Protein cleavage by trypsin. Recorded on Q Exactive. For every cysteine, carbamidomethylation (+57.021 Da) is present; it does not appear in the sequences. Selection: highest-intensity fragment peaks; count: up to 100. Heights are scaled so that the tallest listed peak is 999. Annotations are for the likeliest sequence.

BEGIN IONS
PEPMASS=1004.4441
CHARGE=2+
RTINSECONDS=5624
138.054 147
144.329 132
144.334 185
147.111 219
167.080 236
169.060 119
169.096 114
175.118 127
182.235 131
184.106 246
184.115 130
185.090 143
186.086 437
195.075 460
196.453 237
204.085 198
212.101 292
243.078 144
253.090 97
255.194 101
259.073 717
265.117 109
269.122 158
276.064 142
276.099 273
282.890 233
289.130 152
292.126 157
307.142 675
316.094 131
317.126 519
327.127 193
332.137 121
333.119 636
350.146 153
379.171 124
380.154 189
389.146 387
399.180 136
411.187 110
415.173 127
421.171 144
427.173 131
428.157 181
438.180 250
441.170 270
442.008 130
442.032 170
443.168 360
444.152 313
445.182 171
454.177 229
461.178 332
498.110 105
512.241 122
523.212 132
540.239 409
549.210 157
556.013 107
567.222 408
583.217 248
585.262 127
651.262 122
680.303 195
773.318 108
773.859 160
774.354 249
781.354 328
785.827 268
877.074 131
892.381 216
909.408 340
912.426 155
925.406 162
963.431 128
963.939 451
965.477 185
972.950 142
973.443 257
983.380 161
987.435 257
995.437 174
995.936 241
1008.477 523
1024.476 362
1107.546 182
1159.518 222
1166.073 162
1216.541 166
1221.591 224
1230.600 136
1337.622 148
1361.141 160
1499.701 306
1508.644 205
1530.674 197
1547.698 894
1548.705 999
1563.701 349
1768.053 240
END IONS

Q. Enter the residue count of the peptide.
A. 17 residues long.

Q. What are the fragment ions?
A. 147.111 [y1 +K], 307.142 [y2 +C], 438.180 [y3 +M], 567.222 [y4 +E], 680.303 [y5 +L], 781.354 [y6 +T], 909.408 [y7 +Q], 1008.477 [y8 +V], 1107.546 [y9 +V], 1221.591 [y10 +N], 1547.698 [y13 +PND], 774.354 [y13^2], 276.099 [b2 +QM[Oxidation]], 333.119 [b3 +G], 461.178 [b4 +Q], 289.130 [y2-18], 549.210 [y4-18], 892.381 [y7-17], 1530.674 [y13-17], 212.101 [b2-64], 259.073 [b2-17], 269.122 [b3-64], 316.094 [b3-17], 443.168 [b4-18], 444.152 [b4-17], 983.380 [b9-17], 995.437 [prec-18^2], 995.936 [prec-17^2], 327.127 [int(PND)], 441.170 [int(PNDN)], 540.239 [int(PNDNV)], 1548.705 [y13 13C]

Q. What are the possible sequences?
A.
* QM[Oxidation]GQPNDNVVQTLEMCK	0.90

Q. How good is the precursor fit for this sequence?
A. The m/z calculates to 1004.4503, so the error is -6.1 ppm.